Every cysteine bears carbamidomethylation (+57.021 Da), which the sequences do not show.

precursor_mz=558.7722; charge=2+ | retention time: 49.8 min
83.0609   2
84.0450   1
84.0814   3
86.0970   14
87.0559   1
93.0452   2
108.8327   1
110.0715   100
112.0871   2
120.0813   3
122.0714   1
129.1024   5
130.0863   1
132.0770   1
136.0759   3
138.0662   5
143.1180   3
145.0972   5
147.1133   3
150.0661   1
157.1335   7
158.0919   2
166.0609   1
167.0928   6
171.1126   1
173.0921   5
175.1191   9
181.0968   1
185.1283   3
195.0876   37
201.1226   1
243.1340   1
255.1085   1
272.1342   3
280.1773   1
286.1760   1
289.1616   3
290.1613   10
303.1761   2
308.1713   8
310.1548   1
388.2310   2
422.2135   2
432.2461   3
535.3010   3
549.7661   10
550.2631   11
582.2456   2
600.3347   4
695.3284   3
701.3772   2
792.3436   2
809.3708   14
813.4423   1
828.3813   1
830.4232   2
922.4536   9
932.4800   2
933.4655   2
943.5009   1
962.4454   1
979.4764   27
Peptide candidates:
* HGINCFVNR - very strong
Mods: only the fixed ones
Elemental formula: C47H73N17O13S
Monoisotopic mass: 1115.5294 Da
Precursor mass error: +0.4 ppm
Intensity explained: 79%
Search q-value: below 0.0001
Source protein: T-complex protein 1 subunit beta (NEMVEDRAFT_v1g124119, A7SMT4)
Protein's organism: Nematostella vectensis
Precursor neutral mass: 1115.530 Da
Residues whose order the peaks leave open: none
Matched peaks:
L/I immonium 86.10
N immonium 87.06
H immonium 110.07
R-NH3 immonium 112.09
F immonium 120.08
internal-GI-CO 143.12
y1-NH3 158.09
a2 167.09
internal-GI 171.11
y1 175.12
b2 195.09
y2-NH3 272.13
a3 280.18
y2 289.16
b3-H2O 290.16
b3 308.17
y3 388.23
b4 422.21
y4 535.30
parent-H2O++ 549.77
parent-NH3++ 550.26
b5 582.25
y5 695.33
y6-NH3 792.34
y6 809.37
b7 828.38
y7 922.45
y8-NH3 962.45
y8 979.48

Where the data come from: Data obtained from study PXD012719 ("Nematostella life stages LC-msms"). Species of origin: Nematostella vectensis. Proteolysis was carried out with trypsin. Acquisition details: instrument Q Exactive, fragmentation HCD.